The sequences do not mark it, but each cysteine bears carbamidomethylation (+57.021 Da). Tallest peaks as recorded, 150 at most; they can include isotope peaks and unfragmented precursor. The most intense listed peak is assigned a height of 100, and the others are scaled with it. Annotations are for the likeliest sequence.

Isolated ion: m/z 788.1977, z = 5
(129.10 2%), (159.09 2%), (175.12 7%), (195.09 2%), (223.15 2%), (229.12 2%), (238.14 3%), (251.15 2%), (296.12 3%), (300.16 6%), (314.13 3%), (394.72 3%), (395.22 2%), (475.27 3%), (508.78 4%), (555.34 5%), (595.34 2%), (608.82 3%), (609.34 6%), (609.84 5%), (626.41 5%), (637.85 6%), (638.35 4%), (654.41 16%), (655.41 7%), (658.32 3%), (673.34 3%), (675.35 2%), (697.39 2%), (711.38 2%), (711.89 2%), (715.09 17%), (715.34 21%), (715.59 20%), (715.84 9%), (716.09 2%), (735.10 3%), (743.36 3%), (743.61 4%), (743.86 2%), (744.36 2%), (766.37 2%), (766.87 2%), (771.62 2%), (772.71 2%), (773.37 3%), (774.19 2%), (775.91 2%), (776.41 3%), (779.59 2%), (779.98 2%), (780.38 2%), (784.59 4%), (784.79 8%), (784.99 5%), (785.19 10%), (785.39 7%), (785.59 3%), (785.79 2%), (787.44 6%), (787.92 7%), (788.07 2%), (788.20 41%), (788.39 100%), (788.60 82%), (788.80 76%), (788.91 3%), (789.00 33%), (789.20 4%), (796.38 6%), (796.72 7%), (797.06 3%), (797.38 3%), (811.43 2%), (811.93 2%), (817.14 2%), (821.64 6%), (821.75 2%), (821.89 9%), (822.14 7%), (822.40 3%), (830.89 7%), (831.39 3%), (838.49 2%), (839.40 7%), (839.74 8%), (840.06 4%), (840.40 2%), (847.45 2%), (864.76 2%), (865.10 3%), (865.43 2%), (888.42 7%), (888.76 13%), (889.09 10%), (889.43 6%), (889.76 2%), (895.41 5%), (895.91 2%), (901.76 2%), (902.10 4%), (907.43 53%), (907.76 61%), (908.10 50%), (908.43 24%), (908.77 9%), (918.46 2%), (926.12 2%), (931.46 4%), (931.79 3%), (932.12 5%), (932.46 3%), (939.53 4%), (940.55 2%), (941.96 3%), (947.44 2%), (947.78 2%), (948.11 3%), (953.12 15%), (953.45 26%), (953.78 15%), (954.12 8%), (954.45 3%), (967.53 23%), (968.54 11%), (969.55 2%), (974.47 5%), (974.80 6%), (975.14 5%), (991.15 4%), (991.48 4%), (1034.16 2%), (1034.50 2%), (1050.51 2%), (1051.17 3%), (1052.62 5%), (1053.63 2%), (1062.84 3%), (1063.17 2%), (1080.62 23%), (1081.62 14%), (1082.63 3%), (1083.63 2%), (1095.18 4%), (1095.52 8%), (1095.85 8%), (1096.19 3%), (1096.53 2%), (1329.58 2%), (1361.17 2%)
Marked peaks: 159.09 = W immonium; 175.12 = y1; 195.09 = HG internal; 223.15 = LH-CO internal; 229.12 = EV internal; 238.14 = y4^2; 251.15 = LH internal; 296.12 = PSE-H2O internal; 300.16 = AEV internal; 314.13 = PSE internal; 394.72 = y7^2; 395.22 = y7^2 iso1; 475.27 = y4; 508.78 = y9^2; 555.34 = b4; 608.82 = y11^2; 609.34 = b10^2; 609.84 = b10^2 iso1; 626.41 = a5; 637.85 = b11^2; 638.35 = b11^2 iso1; 654.41 = b5; 655.41 = b5 iso1; 658.32 = y6-NH3; 673.34 = y12^2; 675.35 = y6; 711.38 = b12^2; 711.89 = b12^2 iso1; 772.71 = y21^3; 775.91 = b13^2; 776.41 = b13^2 iso1; 784.59 = prec-H2O^5; 784.79 = prec-NH3^5; 784.99 = prec-NH3^5 iso1; 785.19 = prec-NH3^5 iso2; 785.39 = prec-NH3^5 iso3; 788.20 = prec^5; 788.39 = prec^5 iso1; 788.60 = prec^5 iso2; 788.80 = prec^5 iso3; 796.38 = y22^3; 796.72 = y22^3 iso1; 797.06 = y22^3 iso2; 811.43 = b14^2; 811.93 = b14^2 iso1; 821.75 = b22^3; 821.89 = y15-H2O^2; 822.40 = y15-H2O^2 iso1; 830.89 = y15^2; 831.39 = y15^2 iso1; 838.49 = b7; 839.40 = y23^3; 839.74 = y23^3 iso1; 840.06 = y23^3 iso2; 840.40 = y23^3 iso3; 864.76 = b23^3; 865.10 = b23^3 iso1; 865.43 = b23^3 iso2; 888.42 = y24^3; 888.76 = y24^3 iso1; 889.09 = y24^3 iso2; 889.43 = y24^3 iso3; 895.41 = y16^2; 895.91 = y16^2 iso1; 907.43 = y25^3; 907.76 = y25^3 iso1; 908.10 = y25^3 iso2; 908.43 = y25^3 iso3; 931.46 = b25^3; 931.79 = b25^3 iso1; 932.12 = b25^3 iso2; 932.46 = b25^3 iso3; 939.53 = a8; 953.12 = y26^3; 953.45 = y26^3 iso1; 953.78 = y26^3 iso2; 954.12 = y26^3 iso3; 967.53 = b8; 968.54 = b8 iso1; 969.55 = b8 iso2; 974.47 = b26^3; 974.80 = b26^3 iso1; 975.14 = b26^3 iso2; 1050.51 = b28^3; 1052.62 = a9; 1053.63 = a9 iso1; 1062.84 = y29^3; 1063.17 = y29^3 iso1; 1080.62 = b9; 1081.62 = b9 iso1; 1082.63 = b9 iso2; 1083.63 = b9 iso3; 1095.18 = y30^3; 1095.52 = y30^3 iso1; 1095.85 = y30^3 iso2; 1096.19 = y30^3 iso3; 1361.17 = b24^2
Interpretation: RLVWVPSELHGFEAAALRDEGEEEAEVELAESGRR (99%)
Intensity explained: 80%
Bond coverage: 22 of 34
Species: Homo sapiens
Precursor neutral mass: 3935.952 Da
Order not shown by the fragments: R1-W4, A15-D19, G21-E22, V27-E28, A30-E31, S32-R34

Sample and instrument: Origin (species): Homo sapiens. Recorded for this sample: clinical group: histologically normal; time: fetal; material: gut; extract: basic reversed-phase peptide fractionation; method: basic reversed-phase fractionation, LTQ Orbitrap Elite; fraction: 20. Peptides were generated by digestion with trypsin. The fragments were produced by HCD.